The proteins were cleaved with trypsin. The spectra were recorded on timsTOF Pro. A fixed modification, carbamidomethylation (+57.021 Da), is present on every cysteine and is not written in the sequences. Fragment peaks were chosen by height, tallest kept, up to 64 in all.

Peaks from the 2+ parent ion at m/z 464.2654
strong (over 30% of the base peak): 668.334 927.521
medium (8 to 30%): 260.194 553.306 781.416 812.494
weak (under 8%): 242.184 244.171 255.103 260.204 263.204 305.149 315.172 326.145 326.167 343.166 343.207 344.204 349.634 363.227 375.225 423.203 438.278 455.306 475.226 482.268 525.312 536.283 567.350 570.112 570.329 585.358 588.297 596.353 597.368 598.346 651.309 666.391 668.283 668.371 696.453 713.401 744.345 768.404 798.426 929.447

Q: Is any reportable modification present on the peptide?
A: No modification to report.

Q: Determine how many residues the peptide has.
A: 8 amino acid residues.

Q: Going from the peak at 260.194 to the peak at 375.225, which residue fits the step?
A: The two peaks differ by 115.031; this matches aspartate (D), residue mass 115.027.

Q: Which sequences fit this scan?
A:
1) DARPLDLK	almost certain, 99%

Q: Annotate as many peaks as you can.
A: 242.184 (y_2-H2O); 260.194 (y_2); 315.172 (a_3); 326.145 (b_3-NH3); 326.167 (internal PLD); 375.225 (y_3); 438.278 (internal ARPL); 482.268 (internal RPLD); 525.312 (a_5); 536.283 (b_5-NH3); 553.306 (b_5); 567.350 (y_5-H2O); 585.358 (y_5); 651.309 (b_6-NH3); 668.334 (b_6); 781.416 (b_7); 812.494 (y_7); 927.521 (parent)

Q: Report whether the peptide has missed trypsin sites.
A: Zero.

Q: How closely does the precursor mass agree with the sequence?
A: Using the theoretical m/z of 464.2665, one obtains an error of -2.5 ppm.

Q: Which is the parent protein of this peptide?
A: DUF4139 domain-containing protein (CCNA_01090, A0A0H3C8L8), residues 40 to 47.